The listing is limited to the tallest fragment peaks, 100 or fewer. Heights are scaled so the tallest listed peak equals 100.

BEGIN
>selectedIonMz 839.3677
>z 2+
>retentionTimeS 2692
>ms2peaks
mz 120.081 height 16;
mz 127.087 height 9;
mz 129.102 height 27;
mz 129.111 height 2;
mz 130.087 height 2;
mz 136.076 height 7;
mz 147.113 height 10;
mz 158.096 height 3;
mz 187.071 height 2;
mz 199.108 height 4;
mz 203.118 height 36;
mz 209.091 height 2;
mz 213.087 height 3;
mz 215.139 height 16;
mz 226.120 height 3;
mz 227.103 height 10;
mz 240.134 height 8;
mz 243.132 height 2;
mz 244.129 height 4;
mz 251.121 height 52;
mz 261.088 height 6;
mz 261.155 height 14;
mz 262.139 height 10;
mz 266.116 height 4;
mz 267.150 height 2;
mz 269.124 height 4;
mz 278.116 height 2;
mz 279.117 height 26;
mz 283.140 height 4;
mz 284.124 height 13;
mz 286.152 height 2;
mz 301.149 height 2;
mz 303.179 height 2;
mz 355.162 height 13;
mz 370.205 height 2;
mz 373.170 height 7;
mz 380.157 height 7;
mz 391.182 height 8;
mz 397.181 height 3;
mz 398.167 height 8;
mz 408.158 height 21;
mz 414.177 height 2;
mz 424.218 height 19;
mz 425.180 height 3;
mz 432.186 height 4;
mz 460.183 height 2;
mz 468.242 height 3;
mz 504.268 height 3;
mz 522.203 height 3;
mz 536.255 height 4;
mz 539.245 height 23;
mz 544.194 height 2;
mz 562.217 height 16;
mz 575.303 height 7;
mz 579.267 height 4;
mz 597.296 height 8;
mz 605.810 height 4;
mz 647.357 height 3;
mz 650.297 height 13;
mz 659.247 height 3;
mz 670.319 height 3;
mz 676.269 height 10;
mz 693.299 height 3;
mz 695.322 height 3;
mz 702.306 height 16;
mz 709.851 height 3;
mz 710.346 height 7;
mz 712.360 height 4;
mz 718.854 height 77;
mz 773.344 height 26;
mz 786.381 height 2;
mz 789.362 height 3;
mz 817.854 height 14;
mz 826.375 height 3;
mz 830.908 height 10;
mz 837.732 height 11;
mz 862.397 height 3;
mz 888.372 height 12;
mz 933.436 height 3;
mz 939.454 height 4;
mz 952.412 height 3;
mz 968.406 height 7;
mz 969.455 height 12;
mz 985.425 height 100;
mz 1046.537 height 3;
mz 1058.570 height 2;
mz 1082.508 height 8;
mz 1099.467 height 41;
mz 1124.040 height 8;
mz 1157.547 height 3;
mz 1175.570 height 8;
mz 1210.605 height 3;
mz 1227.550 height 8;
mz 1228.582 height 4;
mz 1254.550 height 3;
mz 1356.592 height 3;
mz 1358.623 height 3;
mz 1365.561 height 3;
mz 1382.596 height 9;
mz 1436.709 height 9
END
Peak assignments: 120.081 [imm. F] | 129.102 [y1-H2O] | 130.087 [y1-NH3] | 136.076 [imm. Y] | 147.113 [y1] | 244.129 [y2-NH3] | 261.155 [y2] | 284.124 [internal PDA] | 398.167 [internal NPDA] | 424.218 [y3] | 539.245 [y4] | 676.269 [b5-NH3] | 693.299 [b5] | 702.306 [y5] | 773.344 [y6] | 888.372 [y7] | 968.406 [y8-NH3] | 985.425 [y8] | 1099.467 [y9] | 1227.550 [y10] | 1356.592 [y11]
Potential peptides:
1) [Carbamyl]-FMEKNPDAYDYNK (80%)
2) FMEK[Carbamyl]NPDAYDYNK (15%)
Protein: tRNA endonuclease ANKZF1 (ANKZF1, Q9H8Y5) | Species: Homo sapiens | Observed mass: 1676.721 Da

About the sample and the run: Material from Homo sapiens was analysed. Experimental condition: strain: LoVo. The digestion used trypsin. Peptide fragmentation: HCD.